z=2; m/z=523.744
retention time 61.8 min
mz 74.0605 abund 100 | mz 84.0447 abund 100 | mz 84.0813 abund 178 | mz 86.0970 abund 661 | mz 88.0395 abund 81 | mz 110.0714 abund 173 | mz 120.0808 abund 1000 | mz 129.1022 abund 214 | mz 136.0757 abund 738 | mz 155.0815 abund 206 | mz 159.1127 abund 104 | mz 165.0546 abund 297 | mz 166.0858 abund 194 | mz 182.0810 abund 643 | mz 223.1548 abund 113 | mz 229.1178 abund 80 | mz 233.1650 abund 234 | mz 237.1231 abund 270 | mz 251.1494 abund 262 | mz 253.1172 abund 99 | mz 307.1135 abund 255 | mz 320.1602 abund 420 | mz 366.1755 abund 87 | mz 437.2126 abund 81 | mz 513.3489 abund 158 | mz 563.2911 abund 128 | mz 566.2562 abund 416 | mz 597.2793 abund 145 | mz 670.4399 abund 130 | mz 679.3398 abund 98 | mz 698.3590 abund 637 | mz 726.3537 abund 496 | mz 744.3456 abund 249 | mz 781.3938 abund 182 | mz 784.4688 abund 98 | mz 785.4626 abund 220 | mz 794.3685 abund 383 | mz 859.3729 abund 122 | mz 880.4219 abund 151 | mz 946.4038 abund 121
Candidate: HLDAELDAY (0.99)
PTMs: none | Molecular formula: C46H67N11O17 | Backbone bonds with an ion: 7 of 8 | Protein: Chromatin target of PRMT1 protein (CHTOP, Q9Y3Y2) | Protein positions: 230-238 | Species: Homo sapiens | Order not shown by the fragments: H1-L2
Peaks accounted for: imm Y 136.0757; imm L/I 86.0970; y1+ 182.0810; b5+ 566.2562; b7+ 794.3685; b2+ 251.1494; imm H 110.0714; a2+ 223.1548; imm E-H2O 84.0447; y2+ 253.1172; b6+ 679.3398; b3+ 366.1755; imm D 88.0395; b4+ 437.2126

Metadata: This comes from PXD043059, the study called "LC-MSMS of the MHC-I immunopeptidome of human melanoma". Sample species: Homo sapiens. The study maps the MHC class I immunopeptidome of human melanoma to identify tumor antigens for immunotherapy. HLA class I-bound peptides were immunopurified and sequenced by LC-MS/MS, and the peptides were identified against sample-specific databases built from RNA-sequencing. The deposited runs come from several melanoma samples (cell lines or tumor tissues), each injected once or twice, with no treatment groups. The sample: extract: MHC class I immunoprecipitated peptides. Enzyme: none (no digestion step). Instrument of acquisition: orbitrap.